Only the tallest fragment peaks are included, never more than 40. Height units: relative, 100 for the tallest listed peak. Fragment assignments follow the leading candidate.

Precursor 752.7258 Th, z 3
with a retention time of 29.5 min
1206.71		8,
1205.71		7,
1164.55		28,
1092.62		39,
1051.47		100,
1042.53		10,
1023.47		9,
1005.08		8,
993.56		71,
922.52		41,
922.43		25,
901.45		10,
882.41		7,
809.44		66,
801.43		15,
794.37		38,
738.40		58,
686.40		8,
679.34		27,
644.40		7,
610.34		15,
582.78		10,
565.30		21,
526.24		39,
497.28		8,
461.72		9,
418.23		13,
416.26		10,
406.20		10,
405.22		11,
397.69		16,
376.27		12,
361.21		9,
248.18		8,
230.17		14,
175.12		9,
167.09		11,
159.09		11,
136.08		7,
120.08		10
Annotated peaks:
ion	m/z
y1 +R	175.12
y4 +ALG	416.26
y5 +H[Carbamidomethyl]	610.34
y7 +GA	738.40
y8 +A	809.44
y8++	405.22
y9 +L	922.52
y10 +A	993.56
y10++	497.28
y11 +V	1092.62
y12 +I	1205.71
b1 +[TMT6plex]-M	361.21
b2 +G	418.23
b3 +F	565.30
b4 +N	679.34
b5 +D	794.37
b6 +Q	922.43
b7 +E	1051.47
b8 +I	1164.55
a7	1023.47
F immonium	120.08
cleaved tag	230.17
y12 isotope	1206.71
Peptide: [TMT6plex]-MGFNDQEIVALAGAH[Carbamidomethyl]ALGR - highly likely, 90%
Precursor error: -5.7 ppm
Bond coverage: 15 of 18
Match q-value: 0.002
Protein match: Peroxidase (CTHT_0054130, G0SBM7)
Position in protein: 225-243

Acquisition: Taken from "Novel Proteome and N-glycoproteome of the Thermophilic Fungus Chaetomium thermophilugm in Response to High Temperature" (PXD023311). The origin of the sample is Thermochaetoides thermophila. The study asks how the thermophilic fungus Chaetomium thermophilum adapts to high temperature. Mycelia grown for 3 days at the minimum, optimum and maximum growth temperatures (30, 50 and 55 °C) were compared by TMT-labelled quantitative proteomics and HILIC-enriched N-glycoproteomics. Digestion enzyme: trypsin. Fragment spectra were generated by HCD and measured on Q Exactive Plus.